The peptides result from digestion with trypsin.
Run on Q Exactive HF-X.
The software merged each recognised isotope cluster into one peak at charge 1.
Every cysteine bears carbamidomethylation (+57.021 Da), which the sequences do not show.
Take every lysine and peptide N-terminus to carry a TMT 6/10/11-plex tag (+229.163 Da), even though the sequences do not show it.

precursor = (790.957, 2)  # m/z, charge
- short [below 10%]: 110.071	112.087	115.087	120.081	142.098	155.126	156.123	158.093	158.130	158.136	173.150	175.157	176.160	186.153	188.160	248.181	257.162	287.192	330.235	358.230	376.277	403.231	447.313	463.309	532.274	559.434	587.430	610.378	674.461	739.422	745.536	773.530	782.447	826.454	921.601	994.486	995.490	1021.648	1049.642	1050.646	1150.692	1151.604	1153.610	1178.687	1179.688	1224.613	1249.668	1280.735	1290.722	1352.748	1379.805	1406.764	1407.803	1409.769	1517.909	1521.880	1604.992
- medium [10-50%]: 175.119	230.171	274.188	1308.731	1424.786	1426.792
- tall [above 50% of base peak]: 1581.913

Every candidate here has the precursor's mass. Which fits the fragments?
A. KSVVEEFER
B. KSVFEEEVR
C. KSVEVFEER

B, namely KSVFEEEVR. Matched ions (b and y): 5 for A, 10 for B and 5 for C.

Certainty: high
Peak annotations:
112.087  Imm-R-NH3
120.081  Imm-F
158.093  y1-NH3+
175.119  y1+
230.171  intact tag
257.162  y2-NH3+
274.188  y2+
403.231  y3+
532.274  y4+
559.434  a1+
587.430  b1+
674.461  b2+
745.536  a3+
773.530  b3+
782.447  precursor-NH3++
994.486  y8+
1021.648  a5+
1049.642  b5+
1050.646  b5+ isotope
1150.692  a6+
1178.687  b6+